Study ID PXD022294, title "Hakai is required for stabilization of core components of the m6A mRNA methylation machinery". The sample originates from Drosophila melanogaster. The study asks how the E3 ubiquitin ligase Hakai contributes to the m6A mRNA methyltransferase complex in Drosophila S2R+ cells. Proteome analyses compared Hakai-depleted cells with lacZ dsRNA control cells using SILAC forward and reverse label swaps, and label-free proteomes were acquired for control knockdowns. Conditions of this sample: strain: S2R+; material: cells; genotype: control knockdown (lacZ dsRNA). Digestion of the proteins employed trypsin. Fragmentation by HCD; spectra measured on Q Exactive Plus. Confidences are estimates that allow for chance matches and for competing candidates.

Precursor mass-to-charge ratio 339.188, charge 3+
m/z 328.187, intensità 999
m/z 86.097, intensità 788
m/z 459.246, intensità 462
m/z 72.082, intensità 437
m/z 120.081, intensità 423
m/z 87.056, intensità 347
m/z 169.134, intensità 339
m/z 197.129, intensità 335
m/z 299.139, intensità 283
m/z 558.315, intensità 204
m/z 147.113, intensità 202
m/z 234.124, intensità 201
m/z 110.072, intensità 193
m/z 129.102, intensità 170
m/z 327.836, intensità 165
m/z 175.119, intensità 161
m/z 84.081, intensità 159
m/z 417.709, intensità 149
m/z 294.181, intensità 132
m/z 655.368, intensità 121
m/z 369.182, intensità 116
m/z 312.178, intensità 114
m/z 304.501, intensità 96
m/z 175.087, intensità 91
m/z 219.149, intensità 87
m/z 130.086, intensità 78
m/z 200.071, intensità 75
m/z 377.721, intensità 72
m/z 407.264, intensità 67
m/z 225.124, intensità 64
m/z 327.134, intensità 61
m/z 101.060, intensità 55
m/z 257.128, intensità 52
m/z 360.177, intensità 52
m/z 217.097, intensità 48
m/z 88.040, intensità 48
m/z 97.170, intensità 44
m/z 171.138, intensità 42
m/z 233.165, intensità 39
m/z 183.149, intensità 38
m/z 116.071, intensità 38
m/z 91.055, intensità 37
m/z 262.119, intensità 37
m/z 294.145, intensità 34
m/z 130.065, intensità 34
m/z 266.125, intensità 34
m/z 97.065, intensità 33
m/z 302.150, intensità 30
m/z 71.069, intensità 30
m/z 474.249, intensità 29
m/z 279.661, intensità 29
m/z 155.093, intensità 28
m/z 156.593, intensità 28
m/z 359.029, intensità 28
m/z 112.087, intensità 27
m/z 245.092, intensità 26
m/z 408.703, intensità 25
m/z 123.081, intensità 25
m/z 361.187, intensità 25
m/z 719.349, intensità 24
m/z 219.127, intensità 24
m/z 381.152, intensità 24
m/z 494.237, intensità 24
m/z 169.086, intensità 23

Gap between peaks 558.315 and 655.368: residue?
The gap amounts to 97.053; the matching residue is proline (P) at residue mass 97.053.

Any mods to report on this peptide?
The answer is no.

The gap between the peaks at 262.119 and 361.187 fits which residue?
That is a gap of 99.068, so it matches valine (V) (residue mass 99.068).

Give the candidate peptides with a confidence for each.
NFVPVFHR
Reliability: near certain, 99%
Other candidates: -

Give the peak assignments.
328.187 -> y5++ | 459.246 -> y3 | 72.082 -> Imm-V | 120.081 -> Imm-F | 87.056 -> a1 | 169.134 -> int(VP-CO) | 197.129 -> int(VP) | 558.315 -> y4 | 234.124 -> a2 | 110.072 -> Imm-H | 175.119 -> y1 | 655.368 -> y5 | 312.178 -> y2 | 377.721 -> y6++ | 262.119 -> b2 | 279.661 -> y4++ | 156.593 -> y2++ | 112.087 -> Imm-R-NH3 | 245.092 -> b2-NH3 | 361.187 -> b3 | 219.127 -> y5+++